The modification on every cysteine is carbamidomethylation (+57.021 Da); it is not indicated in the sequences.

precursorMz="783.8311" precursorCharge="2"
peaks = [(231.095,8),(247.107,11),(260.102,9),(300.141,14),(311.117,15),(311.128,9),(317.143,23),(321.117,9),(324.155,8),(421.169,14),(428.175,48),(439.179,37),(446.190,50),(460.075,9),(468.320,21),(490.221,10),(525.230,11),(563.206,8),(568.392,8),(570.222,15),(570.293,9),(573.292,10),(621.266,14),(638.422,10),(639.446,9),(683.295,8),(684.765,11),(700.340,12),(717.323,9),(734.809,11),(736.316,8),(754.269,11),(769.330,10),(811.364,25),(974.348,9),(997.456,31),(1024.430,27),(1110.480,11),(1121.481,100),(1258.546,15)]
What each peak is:
311.128 → y2 +YE
439.179 → y3 +Q
570.222 → y4 +M
683.295 → y5 +L
1024.430 → y8 +PED
1121.481 → y9 +P
317.143 → b3 +SQT
446.190 → b4 +E
769.330 → b7 +PPE
997.456 → b9 +DL
421.169 → y3-H2O
428.175 → b4-H2O
525.230 → b5-H2O
1110.480 → b10-H2O
231.095 → internal TE
324.155 → internal EPP
Rank 1: SQTEPPEDLMQYE
Match probability: 99%
Modified residues: none
Calculated monoisotopic mass: 1565.6556 Da
Share of listed intensity explained: 60%
Bond coverage: 8 of 12
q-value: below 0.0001
Species: Caulobacter vibrioides
Cleavage: one end was not made by the enzyme
Order taken from the database: S1-T3, P6-E7, Y12-E13

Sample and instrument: The material is from Caulobacter vibrioides NA1000. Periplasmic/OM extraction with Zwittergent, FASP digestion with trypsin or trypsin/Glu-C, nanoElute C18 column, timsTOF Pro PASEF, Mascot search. Sample conditions: strain: NA1000; medium: PYE. Enzymatic digestion was performed using trypsin. Data acquired on timsTOF Pro.